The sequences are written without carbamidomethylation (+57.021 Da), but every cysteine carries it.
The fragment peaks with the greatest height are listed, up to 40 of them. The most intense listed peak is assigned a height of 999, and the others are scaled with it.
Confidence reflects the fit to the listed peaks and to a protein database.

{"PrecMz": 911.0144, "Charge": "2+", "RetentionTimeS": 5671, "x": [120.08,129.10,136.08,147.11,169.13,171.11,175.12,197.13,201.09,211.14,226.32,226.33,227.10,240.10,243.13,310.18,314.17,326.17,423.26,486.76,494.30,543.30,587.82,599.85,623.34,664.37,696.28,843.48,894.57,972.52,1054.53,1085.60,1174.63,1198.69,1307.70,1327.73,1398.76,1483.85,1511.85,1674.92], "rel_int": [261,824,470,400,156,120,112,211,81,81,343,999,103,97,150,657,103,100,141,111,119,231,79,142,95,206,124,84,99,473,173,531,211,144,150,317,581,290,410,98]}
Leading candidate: ITRVEMLEIIEAIYK 0.99
Mods: none
Molecular formula: C83H141N19O24S
Matched intensity: 68%
Cleavages seen: 8 of 14
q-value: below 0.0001
Fragment ions: 129.10 y1-18, 310.18 y2, 1398.76 b12, 1085.60 b9, 972.52 b8, 136.08 immonium Y, 1511.85 b13, 147.11 y1, 1327.73 b11, 1483.85 a13, 543.30 b9^2, 197.13 b2-18, 664.37 b11^2, 243.13 LE internal, 1198.69 b10, 599.85 b10^2, 423.26 y3, 494.30 y4, 486.76 b8^2, 314.17 IEA internal, 1674.92 b14, 623.34 y5, 843.48 b7, 201.09 EA internal

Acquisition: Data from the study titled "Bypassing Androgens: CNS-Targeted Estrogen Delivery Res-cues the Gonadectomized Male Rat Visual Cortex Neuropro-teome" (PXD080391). The sample originates from Rattus norvegicus. The peptides come from proteins digested with trypsin. The instrument in this experiment was Orbitrap Exploris 480.